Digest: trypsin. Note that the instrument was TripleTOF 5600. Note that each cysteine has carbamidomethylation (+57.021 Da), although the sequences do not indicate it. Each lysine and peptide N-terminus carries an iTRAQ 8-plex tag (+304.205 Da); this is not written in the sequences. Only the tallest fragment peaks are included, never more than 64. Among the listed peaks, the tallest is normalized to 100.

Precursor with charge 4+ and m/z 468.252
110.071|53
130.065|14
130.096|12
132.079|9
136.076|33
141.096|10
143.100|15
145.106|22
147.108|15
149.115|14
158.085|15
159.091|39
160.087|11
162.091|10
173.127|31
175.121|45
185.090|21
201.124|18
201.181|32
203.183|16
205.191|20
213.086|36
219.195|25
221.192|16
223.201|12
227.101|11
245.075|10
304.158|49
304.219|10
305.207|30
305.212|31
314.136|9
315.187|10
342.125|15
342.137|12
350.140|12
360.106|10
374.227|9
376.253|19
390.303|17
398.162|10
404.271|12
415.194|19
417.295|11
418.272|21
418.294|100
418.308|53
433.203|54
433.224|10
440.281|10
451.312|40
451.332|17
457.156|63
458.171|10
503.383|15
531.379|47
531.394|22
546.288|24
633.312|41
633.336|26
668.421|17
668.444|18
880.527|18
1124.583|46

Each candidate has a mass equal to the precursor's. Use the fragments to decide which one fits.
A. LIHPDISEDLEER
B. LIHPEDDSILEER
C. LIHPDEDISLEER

The answer is C. Matching b and y ions: 8 for A, 8 for B and 10 for C.

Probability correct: 99%
Peak identities: {"immonium H": 110.07, "y1": 175.12, "y2": 304.16, "whole tag": 305.21, "a1": 390.30, "y3-18": 415.19, "b1": 418.29, "y3": 433.20, "internal-PDED": 457.16, "a2": 503.38, "b2": 531.38, "y4": 546.29, "y5": 633.31, "b3": 668.44, "b5": 880.53, "b7": 1124.58}